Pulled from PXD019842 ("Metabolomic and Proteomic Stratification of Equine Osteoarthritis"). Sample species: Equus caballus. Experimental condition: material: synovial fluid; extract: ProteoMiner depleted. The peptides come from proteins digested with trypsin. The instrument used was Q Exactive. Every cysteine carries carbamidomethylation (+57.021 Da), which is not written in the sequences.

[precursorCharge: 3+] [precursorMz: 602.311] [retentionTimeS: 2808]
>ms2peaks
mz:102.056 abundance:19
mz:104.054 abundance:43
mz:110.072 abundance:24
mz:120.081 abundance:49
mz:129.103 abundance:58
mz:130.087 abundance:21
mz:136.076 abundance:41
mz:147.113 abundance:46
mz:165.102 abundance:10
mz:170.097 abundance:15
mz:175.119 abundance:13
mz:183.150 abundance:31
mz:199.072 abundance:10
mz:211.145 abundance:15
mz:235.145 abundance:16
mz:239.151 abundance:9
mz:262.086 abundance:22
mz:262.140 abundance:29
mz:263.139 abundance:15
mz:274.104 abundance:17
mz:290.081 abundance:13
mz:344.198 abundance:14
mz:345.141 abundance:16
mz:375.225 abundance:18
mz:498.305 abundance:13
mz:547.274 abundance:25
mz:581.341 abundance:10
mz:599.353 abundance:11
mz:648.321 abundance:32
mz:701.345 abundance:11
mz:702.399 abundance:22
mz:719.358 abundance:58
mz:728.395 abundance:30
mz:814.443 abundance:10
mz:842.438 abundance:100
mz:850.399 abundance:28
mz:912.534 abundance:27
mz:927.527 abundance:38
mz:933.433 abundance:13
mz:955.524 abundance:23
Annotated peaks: {"y1 +K": 147.11, "y2 +D": 262.14, "y3 +L": 375.23, "y5 +GD": 547.27, "y6 +T": 648.32, "y7 +A": 719.36, "y8 +M": 850.40, "b4": 498.31, "b5 +T": 599.35, "b6 +E": 728.40, "b7 +N": 842.44, "b8 +L": 955.52, "y1-H2O": 129.10, "y1-NH3": 130.09, "y7-H2O": 701.35, "b2-NH3": 239.15, "b5-H2O": 581.34, "a7": 814.44, "a8": 927.53, "int TGD": 274.10, "int TEN": 345.14, "immonium E": 102.06, "immonium M": 104.05}
Hits:
  VREITENLMATGDLDK | 0.99
Elemental formula: C75H129N21O28S | Share of listed intensity explained: 66% | Bonds covered: 11 of 15 | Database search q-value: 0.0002 | Precursor neutral mass: 1803.911 Da